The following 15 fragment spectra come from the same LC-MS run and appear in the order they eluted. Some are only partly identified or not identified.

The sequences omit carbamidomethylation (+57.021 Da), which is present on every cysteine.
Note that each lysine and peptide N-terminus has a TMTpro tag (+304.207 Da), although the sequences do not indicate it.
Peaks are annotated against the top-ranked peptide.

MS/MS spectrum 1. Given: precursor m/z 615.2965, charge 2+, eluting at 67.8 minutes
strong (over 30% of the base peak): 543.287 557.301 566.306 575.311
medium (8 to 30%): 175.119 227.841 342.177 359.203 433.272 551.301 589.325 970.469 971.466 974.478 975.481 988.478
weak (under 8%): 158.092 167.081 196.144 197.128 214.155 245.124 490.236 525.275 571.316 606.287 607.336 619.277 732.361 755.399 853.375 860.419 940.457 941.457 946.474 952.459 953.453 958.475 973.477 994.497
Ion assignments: 175.12 [y1] | 359.20 [y3] | 543.29 [y5] | 433.27 [b1] | 158.09 [y1-NH3] | 245.12 [y2-NH3] | 342.18 [y3-NH3] | 525.28 [y5-H2O] | 589.33 [b3-H3PO4] | 853.38 [b5-H2O] | 566.31 [precursor-H3PO4++] | 606.29 [precursor-H2O++]
Proposed peptide: QSS[+79.9663]PSPSR
P(correct): 85%
Alternatives: QS[+79.9663]SPSPSR (5%)
The doubt is over which residue is modified.

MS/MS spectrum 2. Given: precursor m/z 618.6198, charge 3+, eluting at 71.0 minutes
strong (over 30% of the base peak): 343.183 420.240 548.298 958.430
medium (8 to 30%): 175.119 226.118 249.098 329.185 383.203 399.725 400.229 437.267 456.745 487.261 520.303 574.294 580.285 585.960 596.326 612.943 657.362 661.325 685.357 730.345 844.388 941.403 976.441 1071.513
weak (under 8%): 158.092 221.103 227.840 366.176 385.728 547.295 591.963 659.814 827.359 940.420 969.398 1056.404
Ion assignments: 175.12 [y1] | 400.23 [y3] | 487.26 [y4] | 574.29 [y5] | 661.33 [y6] | 1056.40 [y9] | 420.24 [b1] | 548.30 [b2] | 685.36 [b3] | 343.18 [b3++] | 399.73 [b4++] | 456.75 [b5++] | 158.09 [y1-NH3] | 383.20 [y3-NH3] | 730.35 [y7-H3PO4] | 844.39 [y8-H3PO4] | 958.43 [y9-H3PO4] | 1071.51 [y10-H3PO4] | 520.30 [a2] | 657.36 [a3] | 585.96 [precursor-H3PO4+++] | 612.94 [precursor-NH3+++] | 226.12 [int(PQ)]
Proposed peptide: DQHLNNS[+79.9663]SSSPQR
P(correct): 95%

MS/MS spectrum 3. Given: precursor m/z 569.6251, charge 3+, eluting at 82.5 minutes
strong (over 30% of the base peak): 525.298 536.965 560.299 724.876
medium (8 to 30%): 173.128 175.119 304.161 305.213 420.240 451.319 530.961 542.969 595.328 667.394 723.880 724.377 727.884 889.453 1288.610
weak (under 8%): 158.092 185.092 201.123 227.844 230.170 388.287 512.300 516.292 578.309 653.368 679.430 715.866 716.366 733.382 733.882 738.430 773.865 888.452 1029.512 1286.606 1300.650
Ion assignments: 175.12 [y1] | 304.16 [y2] | 525.30 [y6++] | 420.24 [b1] | 158.09 [y1-NH3] | 516.29 [y6-H2O++] | 595.33 [y8-H3PO4++] | 560.30 [b3-H3PO4] | 653.37 [b7-H3PO4++] | 536.97 [precursor-H3PO4+++] | 185.09 [int(PS)] | 305.21 [tag ion]
Proposed peptide: DAS[+79.9663]PSKEER
P(correct): 85%
Alternatives: DASPS[+79.9663]KEER (15%)
The doubt is over which residue is modified.

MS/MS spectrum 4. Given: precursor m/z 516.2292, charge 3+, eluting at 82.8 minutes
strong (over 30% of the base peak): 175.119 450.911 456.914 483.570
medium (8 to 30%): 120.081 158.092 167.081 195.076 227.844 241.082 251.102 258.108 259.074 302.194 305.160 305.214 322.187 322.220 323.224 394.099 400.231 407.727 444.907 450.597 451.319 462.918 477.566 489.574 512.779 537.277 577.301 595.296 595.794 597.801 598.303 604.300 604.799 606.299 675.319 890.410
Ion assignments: 175.12 [y1] | 322.19 [y2] | 537.28 [y4] | 158.09 [y1-NH3] | 305.16 [y2-NH3] | 606.30 [y5-H3PO4] | 483.57 [precursor-H3PO4+++] | 120.08 [immonium F] | 305.21 [tag ion]
Proposed peptide: RSQS[+79.9663]S[+79.9663]SQFR
P(correct): 50%
Alternatives: RS[+79.9663]QSS[+79.9663]SQFR (35%); RS[+79.9663]QS[+79.9663]SSQFR (5%)
The doubt is over which residue is modified.

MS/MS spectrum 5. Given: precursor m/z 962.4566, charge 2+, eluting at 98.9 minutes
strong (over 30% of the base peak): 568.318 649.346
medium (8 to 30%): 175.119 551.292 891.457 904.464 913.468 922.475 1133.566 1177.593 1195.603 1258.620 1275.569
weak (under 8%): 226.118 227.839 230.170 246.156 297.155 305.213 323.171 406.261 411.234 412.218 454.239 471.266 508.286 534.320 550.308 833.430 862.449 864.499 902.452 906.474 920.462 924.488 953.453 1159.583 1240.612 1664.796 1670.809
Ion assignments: 175.12 [y1] | 246.16 [y2] | 471.27 [y4] | 568.32 [y5] | 924.49 [y9] | 1275.57 [y12] | 406.26 [b1] | 534.32 [b2] | 649.35 [b3] | 833.43 [b5] | 454.24 [y4-NH3] | 551.29 [y5-NH3] | 906.47 [y9-H2O] | 1177.59 [y12-H3PO4] | 902.45 [b6-H3PO4] | 1258.62 [b10-H3PO4] | 913.47 [precursor-H3PO4++] | 953.45 [precursor-H2O++] | 226.12 [int(PQ)] | 297.16 [int(PQA)] | 323.17 [int(PPQ)] | 305.21 [tag ion]
Proposed peptide: TQDPSS[+79.9663]PGTTPPQAR
P(correct): 60%
Alternatives: TQDPSSPGTT[+79.9663]PPQAR (35%); TQDPSSPGT[+79.9663]TPPQAR (5%)
The doubt is over which residue is modified.

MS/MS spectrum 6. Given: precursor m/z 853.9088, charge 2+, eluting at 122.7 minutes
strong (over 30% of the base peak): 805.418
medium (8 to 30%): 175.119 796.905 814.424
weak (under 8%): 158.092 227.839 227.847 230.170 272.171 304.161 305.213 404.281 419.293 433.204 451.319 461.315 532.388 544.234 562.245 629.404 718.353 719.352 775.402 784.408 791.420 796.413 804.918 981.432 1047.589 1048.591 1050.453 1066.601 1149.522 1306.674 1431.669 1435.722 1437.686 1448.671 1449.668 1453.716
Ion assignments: 175.12 [y1] | 304.16 [y2] | 433.20 [y3] | 562.25 [y4] | 461.32 [b1] | 158.09 [y1-NH3] | 544.23 [y4-H2O] | 629.40 [b3-H3PO4] | 1047.59 [b7-H3PO4] | 532.39 [a2] | 804.92 [precursor-H3PO4++] | 305.21 [tag ion]
Proposed peptide: RVS[+79.9663]FGVDEEER
P(correct): 99%

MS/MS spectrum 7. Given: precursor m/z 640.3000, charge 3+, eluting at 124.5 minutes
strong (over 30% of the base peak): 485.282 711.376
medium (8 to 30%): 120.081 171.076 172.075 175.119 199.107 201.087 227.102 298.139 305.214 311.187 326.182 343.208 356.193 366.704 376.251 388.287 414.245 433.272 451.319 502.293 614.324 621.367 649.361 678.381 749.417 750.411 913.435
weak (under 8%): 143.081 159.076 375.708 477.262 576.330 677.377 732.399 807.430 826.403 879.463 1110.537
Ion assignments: 175.12 [y1] | 343.21 [y3] | 414.25 [y4] | 485.28 [y5] | 614.32 [y6] | 711.38 [y7] | 356.19 [y7++] | 826.40 [y8] | 913.44 [y9] | 376.25 [b1] | 433.27 [b2] | 326.18 [y3-NH3] | 502.29 [b3-H3PO4] | 649.36 [b4-H3PO4] | 750.41 [b5-H3PO4] | 807.43 [b6-H3PO4] | 1110.54 [b9-H3PO4] | 143.08 [int(AA)] | 159.08 [int(TG)] | 199.11 [int(PE-CO)] | 201.09 [int(EA)] | 227.10 [int(PE)] | 298.14 [int(PEA)] | 120.08 [immonium F] | 305.21 [tag ion]
Proposed peptide: AGS[+79.9663]FTGTSDPEAAPAR
P(correct): 95%

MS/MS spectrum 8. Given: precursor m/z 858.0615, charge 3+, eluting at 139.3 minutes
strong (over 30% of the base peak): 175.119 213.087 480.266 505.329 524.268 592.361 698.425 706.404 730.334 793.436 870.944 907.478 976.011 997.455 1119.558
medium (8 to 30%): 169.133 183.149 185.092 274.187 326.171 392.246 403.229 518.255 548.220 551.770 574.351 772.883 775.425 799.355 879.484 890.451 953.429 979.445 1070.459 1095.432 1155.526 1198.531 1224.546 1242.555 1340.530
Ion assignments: 175.12 [y1] | 274.19 [y2] | 403.23 [y3] | 518.26 [y4] | 730.33 [y6] | 1095.43 [y9] | 548.22 [y9++] | 1340.53 [y12] | 392.25 [b1] | 505.33 [b2] | 592.36 [b3] | 706.40 [b4] | 793.44 [b5] | 907.48 [b6] | 1119.56 [b8] | 799.36 [y7-H3PO4] | 997.46 [y9-H3PO4] | 1155.53 [y11-H3PO4] | 1242.56 [y12-H3PO4] | 574.35 [b3-H2O] | 775.43 [b5-H2O] | 890.45 [b6-NH3] | 879.48 [a6] | 185.09 [int(PD-CO)] | 213.09 [int(PD)] | 326.17 [int(PDI)]
Proposed peptide: SLSNSNPDISGTPTS[+79.9663]PDDEVR
P(correct): 98%

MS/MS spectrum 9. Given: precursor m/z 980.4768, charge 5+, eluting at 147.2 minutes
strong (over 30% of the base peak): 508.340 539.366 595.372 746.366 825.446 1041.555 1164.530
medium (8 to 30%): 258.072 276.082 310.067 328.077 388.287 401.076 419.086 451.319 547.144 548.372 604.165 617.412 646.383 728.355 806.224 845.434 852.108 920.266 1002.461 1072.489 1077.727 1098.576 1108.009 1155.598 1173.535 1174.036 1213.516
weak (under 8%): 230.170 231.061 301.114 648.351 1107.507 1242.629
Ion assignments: 451.32 [y1] | 548.37 [y2] | 1077.73 [y4] | 539.37 [y4++] | 617.41 [y6++] | 648.35 [b3] | 1213.52 [b18++] | 1002.46 [b6-H2O] | 1107.51 [b17-H3PO4++] | 1164.53 [b18-H3PO4++] | 301.11 [int(ENG)] | 1108.01 [b17-H3PO4++ iso1]
Proposed peptide: DLDENEVERPEEENAS[+79.9663]ANPPSGIEDETAENGVPKPK
P(correct): 55%

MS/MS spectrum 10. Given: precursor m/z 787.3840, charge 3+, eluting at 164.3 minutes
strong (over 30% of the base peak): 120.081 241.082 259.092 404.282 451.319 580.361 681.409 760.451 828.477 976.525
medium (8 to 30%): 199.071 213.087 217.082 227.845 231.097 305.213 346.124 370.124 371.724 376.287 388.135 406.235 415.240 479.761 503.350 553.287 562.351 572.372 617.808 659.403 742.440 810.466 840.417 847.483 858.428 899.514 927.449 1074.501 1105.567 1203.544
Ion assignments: 451.32 [y1] | 580.36 [y2] | 681.41 [y3] | 828.48 [y4] | 899.51 [y5] | 404.28 [b1] | 503.35 [b2] | 858.43 [b5] | 1074.50 [b7] | 1203.54 [b8] | 562.35 [y2-H2O] | 810.47 [y4-H2O] | 572.37 [b3-H3PO4] | 659.40 [b4-H3PO4] | 760.45 [b5-H3PO4] | 840.42 [b5-H2O] | 847.48 [b6-H3PO4] | 927.45 [b6-H2O] | 976.53 [b7-H3PO4] | 1105.57 [b8-H3PO4] | 376.29 [a1] | 199.07 [int(SE-H2O)] | 213.09 [int(TE-H2O)] | 217.08 [int(SE)] | 231.10 [int(TE)] | 241.08 [int(EE-H2O)] | 259.09 [int(EE)] | 346.12 [int(SEE)] | 370.12 [int(EEE-H2O)] | 388.14 [int(EEE)] | 120.08 [immonium F] | 305.21 [tag ion]
Proposed peptide: VVS[+79.9663]STSEEEEAFTEK
P(correct): 95%

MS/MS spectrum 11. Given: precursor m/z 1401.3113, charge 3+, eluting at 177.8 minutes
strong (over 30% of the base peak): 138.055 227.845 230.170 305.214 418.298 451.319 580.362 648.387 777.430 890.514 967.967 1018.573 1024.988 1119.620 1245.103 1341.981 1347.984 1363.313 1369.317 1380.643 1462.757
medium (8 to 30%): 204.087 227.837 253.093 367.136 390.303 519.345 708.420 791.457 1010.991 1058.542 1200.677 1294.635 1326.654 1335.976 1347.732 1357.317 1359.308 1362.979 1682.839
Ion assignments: 451.32 [y1] | 580.36 [y2] | 708.42 [y3] | 418.30 [b1] | 519.35 [b2] | 648.39 [b3] | 777.43 [b4] | 890.51 [b5] | 1018.57 [b6] | 1119.62 [b7] | 1347.73 [b9] | 791.46 [y4-CH4SO] | 1200.68 [b8-H2O] | 390.30 [a1] | 367.14 [int(HDN)] | 305.21 [tag ion]
Proposed peptide: LTEELQTVENGYHDNPTLEVM[+15.9949]ETSS[+79.9663]EM[+15.9949]QEK
P(correct): 30%
Alternatives: LTEELQTVENGYHDNPTLEVM[+15.9949]ETS[+79.9663]SEM[+15.9949]QEK (25%); LTEELQTVENGYHDNPTLEVM[+15.9949]ET[+79.9663]SSEM[+15.9949]QEK (15%); LTEELQTVENGYHDNPT[+79.9663]LEVM[+15.9949]ETSSEM[+15.9949]QEK (10%)
The doubt is over which residue is modified.

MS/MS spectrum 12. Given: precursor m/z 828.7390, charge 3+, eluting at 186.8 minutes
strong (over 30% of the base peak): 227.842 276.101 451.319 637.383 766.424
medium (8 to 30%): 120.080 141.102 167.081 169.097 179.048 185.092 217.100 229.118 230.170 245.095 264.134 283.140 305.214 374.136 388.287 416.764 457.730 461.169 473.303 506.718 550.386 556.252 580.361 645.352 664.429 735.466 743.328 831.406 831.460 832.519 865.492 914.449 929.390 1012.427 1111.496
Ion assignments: 451.32 [y1] | 580.36 [y2] | 637.38 [y3] | 766.42 [y4] | 865.49 [y5] | 743.33 [b4] | 929.39 [b6] | 473.30 [b2-H3PO4] | 645.35 [b4-H3PO4] | 831.41 [b6-H3PO4] | 1012.43 [b7-H2O] | 1111.50 [b8-H2O] | 229.12 [int(VE)] | 120.08 [immonium F] | 305.21 [tag ion]
Proposed peptide: S[+79.9663]VGDGETVEFDVVEGEK
P(correct): 99%

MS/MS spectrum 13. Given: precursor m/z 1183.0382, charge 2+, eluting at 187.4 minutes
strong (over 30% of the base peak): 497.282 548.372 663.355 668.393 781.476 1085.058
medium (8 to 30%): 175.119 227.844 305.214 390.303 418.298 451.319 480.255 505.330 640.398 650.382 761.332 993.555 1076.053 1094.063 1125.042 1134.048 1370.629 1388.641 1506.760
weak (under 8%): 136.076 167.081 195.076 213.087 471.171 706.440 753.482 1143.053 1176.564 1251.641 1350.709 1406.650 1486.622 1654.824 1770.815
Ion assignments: 175.12 [y1] | 497.28 [y4] | 761.33 [y6] | 418.30 [b1] | 505.33 [b2] | 668.39 [b3] | 781.48 [b4] | 993.56 [b6] | 1251.64 [b8] | 1350.71 [b9] | 480.26 [y4-NH3] | 663.36 [y6-H3PO4] | 1486.62 [y13-H3PO4] | 650.38 [b3-H2O] | 1506.76 [b11-H3PO4] | 1770.82 [b13-H3PO4] | 390.30 [a1] | 640.40 [a3] | 753.48 [a4] | 1134.05 [precursor-H3PO4++] | 213.09 [int(PD)] | 471.17 [int(PDEE)] | 136.08 [immonium Y] | 305.21 [tag ion]
Proposed peptide: ISYIPDEEVSS[+79.9663]PS[+79.9663]PPQR
P(correct): 95%

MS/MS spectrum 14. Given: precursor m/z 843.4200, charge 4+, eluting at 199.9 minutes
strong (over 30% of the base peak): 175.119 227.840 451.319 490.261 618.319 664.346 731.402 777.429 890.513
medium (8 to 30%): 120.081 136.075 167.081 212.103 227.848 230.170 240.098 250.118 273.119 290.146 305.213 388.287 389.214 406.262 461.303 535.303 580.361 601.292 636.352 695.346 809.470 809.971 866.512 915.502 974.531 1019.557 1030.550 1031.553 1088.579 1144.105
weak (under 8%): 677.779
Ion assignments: 175.12 [y1] | 290.15 [y2] | 389.21 [y3] | 490.26 [y4] | 618.32 [y5] | 731.40 [y6] | 1030.55 [y9] | 406.26 [b1] | 535.30 [b2] | 664.35 [b3] | 777.43 [b4] | 890.51 [b5] | 1019.56 [b6] | 273.12 [y2-NH3] | 601.29 [y5-NH3] | 1088.58 [b7-H3PO4] | 809.47 [b9-H3PO4++] | 636.35 [a3] | 305.21 [tag ion]
Proposed peptide: TEELIES[+79.9663]PKLES[+79.9663]SEGEIIQTVDR
P(correct): 55%
Alternatives: TEELIES[+79.9663]PKLESS[+79.9663]EGEIIQTVDR (45%)
The doubt is over which residue is modified.

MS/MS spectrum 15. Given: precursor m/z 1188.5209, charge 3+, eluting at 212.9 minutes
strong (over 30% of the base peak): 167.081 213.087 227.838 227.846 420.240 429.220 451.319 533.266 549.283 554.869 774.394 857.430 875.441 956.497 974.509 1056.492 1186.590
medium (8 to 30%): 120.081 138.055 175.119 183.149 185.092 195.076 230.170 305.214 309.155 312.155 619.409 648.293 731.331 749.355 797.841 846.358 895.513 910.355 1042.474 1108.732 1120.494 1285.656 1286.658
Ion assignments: 175.12 [y1] | 533.27 [y4] | 648.29 [y5] | 910.36 [y7] | 1120.49 [y9] | 797.84 [y13++] | 420.24 [b1] | 549.28 [b2] | 774.39 [b4] | 875.44 [b5] | 974.51 [b6] | 1186.59 [b8] | 1285.66 [b9] | 731.33 [y6-CH4SO] | 846.36 [y7-CH4SO] | 1056.49 [y9-CH4SO] | 857.43 [b5-H2O] | 956.50 [b6-H2O] | 167.08 [int(PS-H2O)] | 185.09 [int(PS)] | 213.09 [int(PD)] | 312.16 [int(VPD)] | 120.08 [immonium F] | 305.21 [tag ion] | 1286.66 [b9 iso1]
Proposed peptide: DEPQTVPDVPSFGES[+79.9663]PPLS[+79.9663]PIDM[+15.9949]DTQER
P(correct): 65%
Alternatives: DEPQTVPDVPS[+79.9663]FGESPPLS[+79.9663]PIDM[+15.9949]DTQER (25%)
The doubt is over which residue is modified.

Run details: Biological source: Homo sapiens. The sample: method: TMTpro 18-plex, Orbitrap HCD MS2. Proteins were proteolysed with trypsin. Fragmentation by HCD.